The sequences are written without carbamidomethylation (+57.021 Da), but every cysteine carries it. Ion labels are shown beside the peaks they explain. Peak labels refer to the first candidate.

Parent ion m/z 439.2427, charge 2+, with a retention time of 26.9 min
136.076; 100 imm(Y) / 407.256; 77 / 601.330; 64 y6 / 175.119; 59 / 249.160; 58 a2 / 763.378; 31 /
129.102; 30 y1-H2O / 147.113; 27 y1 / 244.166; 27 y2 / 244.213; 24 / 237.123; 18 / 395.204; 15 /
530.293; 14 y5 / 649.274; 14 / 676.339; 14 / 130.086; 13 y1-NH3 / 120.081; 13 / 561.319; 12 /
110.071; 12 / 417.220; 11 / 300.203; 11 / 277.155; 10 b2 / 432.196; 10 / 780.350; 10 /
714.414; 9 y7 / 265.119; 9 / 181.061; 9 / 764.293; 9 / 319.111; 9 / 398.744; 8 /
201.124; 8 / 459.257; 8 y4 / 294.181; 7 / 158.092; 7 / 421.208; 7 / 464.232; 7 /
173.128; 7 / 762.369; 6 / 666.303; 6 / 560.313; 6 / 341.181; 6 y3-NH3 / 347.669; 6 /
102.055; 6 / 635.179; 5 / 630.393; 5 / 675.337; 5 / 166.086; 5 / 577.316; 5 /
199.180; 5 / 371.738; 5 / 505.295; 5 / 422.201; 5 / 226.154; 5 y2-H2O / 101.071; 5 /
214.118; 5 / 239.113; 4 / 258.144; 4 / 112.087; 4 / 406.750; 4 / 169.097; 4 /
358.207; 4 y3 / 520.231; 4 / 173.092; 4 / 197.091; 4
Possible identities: {"YLAATNPK": "99%"}
Share of listed intensity explained: 41%
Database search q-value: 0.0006
Source protein: phosphatidylinositol 3-kinase (EHI_096560, C4LWG8)
Location: 335-342
Taxon: Entamoeba histolytica
Neutral mass: 876.471 Da

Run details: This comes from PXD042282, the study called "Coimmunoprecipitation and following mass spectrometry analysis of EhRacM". Taxonomy: Entamoeba histolytica HM-1:IMSS. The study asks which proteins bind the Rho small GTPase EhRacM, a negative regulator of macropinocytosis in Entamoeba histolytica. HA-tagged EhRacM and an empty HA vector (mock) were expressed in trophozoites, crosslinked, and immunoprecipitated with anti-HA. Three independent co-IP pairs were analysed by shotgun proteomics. Sample details: strain: HM-1:IMSS; material: trophozoites; genotype: empty vector (pEhEx-HA mock); treatment: DSP crosslinking; medium: BIS medium; extract: anti-HA co-immunoprecipitation eluate. enzyme=trypsin. Data were collected on Orbitrap Fusion Lumos.